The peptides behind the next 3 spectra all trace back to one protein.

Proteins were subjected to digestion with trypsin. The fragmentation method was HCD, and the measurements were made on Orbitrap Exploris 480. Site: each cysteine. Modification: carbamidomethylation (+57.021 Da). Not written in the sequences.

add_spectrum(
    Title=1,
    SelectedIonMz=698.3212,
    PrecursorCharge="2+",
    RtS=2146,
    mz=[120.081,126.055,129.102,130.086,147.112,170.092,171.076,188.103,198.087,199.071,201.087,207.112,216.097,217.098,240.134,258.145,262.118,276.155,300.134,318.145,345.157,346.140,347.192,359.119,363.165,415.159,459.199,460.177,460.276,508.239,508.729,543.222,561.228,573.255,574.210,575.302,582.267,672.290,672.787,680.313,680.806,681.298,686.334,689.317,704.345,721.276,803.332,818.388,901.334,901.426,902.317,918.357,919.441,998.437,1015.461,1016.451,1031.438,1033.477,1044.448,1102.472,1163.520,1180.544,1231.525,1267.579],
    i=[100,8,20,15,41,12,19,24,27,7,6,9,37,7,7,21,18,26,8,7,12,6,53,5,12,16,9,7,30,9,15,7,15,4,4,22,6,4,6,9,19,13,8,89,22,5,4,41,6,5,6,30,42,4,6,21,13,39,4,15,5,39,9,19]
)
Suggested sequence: QSFNTNEDIAEK, near certain
Annotation:
- 147.112: y1 +K
- 276.155: y2 +E
- 347.192: y3 +A
- 460.276: y4 +I
- 575.302: y5 +D
- 704.345: y6 +E
- 818.388: y7 +N
- 919.441: y8 +T
- 1033.477: y9 +N
- 1180.544: y10 +F
- 1267.579: y11 +S
- 216.097: b2 +QS
- 363.165: b3 +F
- 129.102: y1-H2O
- 130.086: y1-NH3
- 258.145: y2-H2O
- 686.334: y6-H2O
- 901.426: y8-H2O
- 1015.461: y9-H2O
- 1016.451: y9-NH3
- 508.239: y9-H2O^2
- 508.729: y9-NH3^2
- 1163.520: y10-NH3
- 582.267: y10-NH3^2
- 198.087: b2-H2O
- 199.071: b2-NH3
- 345.157: b3-H2O
- 346.140: b3-NH3
- 459.199: b4-H2O
- 460.177: b4-NH3
- 561.228: b5-NH3
- 803.332: b7-H2O
- 918.357: b8-H2O
- 1031.438: b9-H2O
- 1102.472: b10-H2O
- 1231.525: b11-H2O
- 188.103: a2
- 689.317: p-H2O^2
- 201.087: internal AE
- 262.118: internal FN
- 359.119: internal NED
- 120.081: immonium F

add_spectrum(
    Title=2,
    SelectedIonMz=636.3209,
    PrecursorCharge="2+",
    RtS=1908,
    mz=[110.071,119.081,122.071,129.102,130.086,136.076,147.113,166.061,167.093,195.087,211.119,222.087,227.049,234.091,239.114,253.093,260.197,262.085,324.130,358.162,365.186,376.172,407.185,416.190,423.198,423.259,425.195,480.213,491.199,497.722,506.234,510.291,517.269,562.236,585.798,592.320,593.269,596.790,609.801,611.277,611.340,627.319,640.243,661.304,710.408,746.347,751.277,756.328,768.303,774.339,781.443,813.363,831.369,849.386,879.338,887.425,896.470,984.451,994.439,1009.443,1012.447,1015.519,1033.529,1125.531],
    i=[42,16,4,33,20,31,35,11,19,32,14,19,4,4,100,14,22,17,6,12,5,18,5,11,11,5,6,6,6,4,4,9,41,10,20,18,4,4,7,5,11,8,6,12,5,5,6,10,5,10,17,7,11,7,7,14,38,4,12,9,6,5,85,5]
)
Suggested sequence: THHN[+0.9840]AVTSYLK, near certain
Annotation:
- 147.113: y1 +K
- 260.197: y2 +L
- 423.259: y3 +Y
- 510.291: y4 +S
- 611.340: y5 +T
- 710.408: y6 +V
- 781.443: y7 +A
- 896.470: y8 +N[+0.9840]
- 1033.529: y9 +H
- 517.269: y9^2
- 585.798: y10^2 +H
- 239.114: b2 +TH
- 376.172: b3 +H
- 491.199: b4 +N[+0.9840]
- 562.236: b5 +A
- 661.304: b6 +V
- 849.386: b8 +TS
- 425.195: b8^2
- 1012.447: b9 +Y
- 1125.531: b10 +L
- 129.102: y1-H2O
- 130.086: y1-NH3
- 1015.519: y9-H2O
- 358.162: b3-H2O
- 831.369: b8-H2O
- 416.190: b8-H2O^2
- 994.439: b9-H2O
- 497.722: b9-H2O^2
- 211.119: a2
- 984.451: a9
- 627.319: p-H2O^2
- 253.093: internal HN[+0.9840]
- 324.130: internal HN[+0.9840]A
- 423.198: internal HN[+0.9840]AV
- 110.071: immonium H
- 136.076: immonium Y

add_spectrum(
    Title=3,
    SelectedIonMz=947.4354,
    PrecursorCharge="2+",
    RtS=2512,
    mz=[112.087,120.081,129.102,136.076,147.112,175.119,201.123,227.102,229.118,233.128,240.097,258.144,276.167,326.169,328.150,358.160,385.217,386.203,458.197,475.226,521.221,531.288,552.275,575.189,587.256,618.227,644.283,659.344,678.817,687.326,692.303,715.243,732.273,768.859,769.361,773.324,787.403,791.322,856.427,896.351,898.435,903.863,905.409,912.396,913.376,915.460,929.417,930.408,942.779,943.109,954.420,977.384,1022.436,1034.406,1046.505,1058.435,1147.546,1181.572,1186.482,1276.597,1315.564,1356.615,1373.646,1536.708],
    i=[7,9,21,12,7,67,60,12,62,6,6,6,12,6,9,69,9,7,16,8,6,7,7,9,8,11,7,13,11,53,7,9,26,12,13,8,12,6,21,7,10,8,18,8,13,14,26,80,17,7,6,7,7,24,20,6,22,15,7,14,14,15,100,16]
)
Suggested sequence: DIEYPETMQQQQQQK, near certain
Annotation:
- 147.112: y1 +K
- 531.288: y4 +QQQ
- 659.344: y5 +Q
- 787.403: y6 +Q
- 915.460: y7 +Q
- 1046.505: y8 +M
- 1147.546: y9 +T
- 1276.597: y10 +E
- 1373.646: y11 +P
- 687.326: y11^2
- 1536.708: y12 +Y
- 768.859: y12^2
- 229.118: b2 +DI
- 358.160: b3 +E
- 521.221: b4 +Y
- 129.102: y1-H2O
- 258.144: y2-NH3
- 385.217: y3-H2O
- 386.203: y3-NH3
- 898.435: y7-NH3
- 1356.615: y11-NH3
- 678.817: y11-NH3^2
- 201.123: a2
- 227.102: internal PE
- 328.150: internal PET
- 136.076: immonium Y
- 769.361: y12^2 M+1

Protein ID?
Glycinin G4 (GY4, P02858, Glycine max).

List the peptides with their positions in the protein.
DIEYPETMQQQQQQK (194-208), QSFNTNEDIAEK (240-251), THHNAVTSYLK (504-514).

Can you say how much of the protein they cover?
covered=38; length=563 residues; coverage=7%